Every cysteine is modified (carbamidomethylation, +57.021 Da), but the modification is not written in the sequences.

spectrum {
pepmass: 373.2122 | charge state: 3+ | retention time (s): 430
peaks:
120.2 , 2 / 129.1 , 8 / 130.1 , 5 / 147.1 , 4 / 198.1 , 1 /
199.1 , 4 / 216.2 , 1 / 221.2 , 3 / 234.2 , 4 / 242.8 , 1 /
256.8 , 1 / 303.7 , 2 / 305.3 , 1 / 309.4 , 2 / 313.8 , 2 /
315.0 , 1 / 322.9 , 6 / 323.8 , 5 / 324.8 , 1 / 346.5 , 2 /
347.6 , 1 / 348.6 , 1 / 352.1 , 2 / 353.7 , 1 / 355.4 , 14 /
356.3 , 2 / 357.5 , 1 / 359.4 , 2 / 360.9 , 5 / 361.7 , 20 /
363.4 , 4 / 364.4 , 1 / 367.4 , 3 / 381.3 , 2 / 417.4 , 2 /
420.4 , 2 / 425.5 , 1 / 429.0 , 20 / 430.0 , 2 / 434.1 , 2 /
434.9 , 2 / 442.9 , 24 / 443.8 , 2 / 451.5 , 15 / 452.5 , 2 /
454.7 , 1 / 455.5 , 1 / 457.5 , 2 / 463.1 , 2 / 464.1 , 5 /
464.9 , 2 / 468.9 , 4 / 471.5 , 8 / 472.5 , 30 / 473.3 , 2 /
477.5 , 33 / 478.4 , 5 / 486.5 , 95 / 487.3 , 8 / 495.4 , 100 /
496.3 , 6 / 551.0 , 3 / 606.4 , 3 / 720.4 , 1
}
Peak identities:
  147.1 y1
  234.2 y2
  606.4 y5
  303.7 y5(2+)
  495.4 y8(2+)
  221.2 b4(2+)
  442.9 b8(2+)
  486.5 b9(2+)
  477.5 b9-18(2+)
Best hit: GARRAPQFSK
Assignment confidence: 0.99
Mods: none | Molecular formula: C48H80N18O13 | Intensity explained: 54% | Cleavages seen: 5 of 9 | Species: Bacillus subtilis | Observed mass: 1116.615 Da

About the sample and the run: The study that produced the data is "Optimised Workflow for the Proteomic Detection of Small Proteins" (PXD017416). The biological source of the sample is Bacillus subtilis subsp. subtilis str. 168. Recorded for this sample: strain: 168 trp+; material: cells (intracellular proteins); extract: Lys-C digest; method: LTQ Orbitrap Elite, CID. Fragmentation was carried out by CID. The fragment scans are low resolution (about ±0.5 m/z).